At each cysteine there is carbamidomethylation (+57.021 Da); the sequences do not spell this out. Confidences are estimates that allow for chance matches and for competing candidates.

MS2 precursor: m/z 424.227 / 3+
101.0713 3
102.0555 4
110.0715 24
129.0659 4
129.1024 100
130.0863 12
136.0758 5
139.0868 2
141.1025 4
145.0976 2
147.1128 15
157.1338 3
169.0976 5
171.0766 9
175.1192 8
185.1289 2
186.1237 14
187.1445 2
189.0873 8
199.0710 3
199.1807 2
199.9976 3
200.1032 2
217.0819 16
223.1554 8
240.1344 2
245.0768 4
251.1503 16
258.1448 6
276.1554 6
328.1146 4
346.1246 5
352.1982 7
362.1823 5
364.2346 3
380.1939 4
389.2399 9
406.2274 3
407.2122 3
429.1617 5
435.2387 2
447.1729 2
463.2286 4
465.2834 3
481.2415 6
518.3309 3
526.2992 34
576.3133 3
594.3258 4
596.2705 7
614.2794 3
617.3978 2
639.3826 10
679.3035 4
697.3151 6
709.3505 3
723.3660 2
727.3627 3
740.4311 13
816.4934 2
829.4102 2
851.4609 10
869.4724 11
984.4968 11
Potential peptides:
1. GKTDETIHIEK	secure
Formula: C54H91N15O20
Intensity explained: 68%
Cleavages seen: 9 of 10
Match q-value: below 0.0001
Source protein: O-acetyl-ADP-ribose deacetylase (ymdB, A0A0B7GXY3)
Fragment ions: Imm-E (102.06), Imm-H (110.07), y1-H2O+ (129.10), y1-NH3+ (130.09), y1+ (147.11), b2-NH3+ (169.10), b2+ (186.12), y2-H2O+ (258.14), y2+ (276.16), TDE-H2O internal (328.11), TDE internal (346.12), TIH internal (352.20), HIE-H2O internal (362.18), IHI internal (364.23), HIE internal (380.19), y3+ (389.24), y7++ (435.24), TDET internal (447.17), TIHI internal (465.28), ETIH internal (481.24), y4+ (526.30), b6-H2O+ (614.28), y5+ (639.38), b7-H2O+ (727.36), y6+ (740.43), y7-H2O+ (851.46), y7+ (869.47), y8+ (984.50)

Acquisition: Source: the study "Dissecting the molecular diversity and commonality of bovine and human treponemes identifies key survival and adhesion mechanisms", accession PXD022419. Conditions of this sample: organism: Treponema phagedenis; material: cell pellet. Cleaved with trypsin. MS instrument: Q Exactive.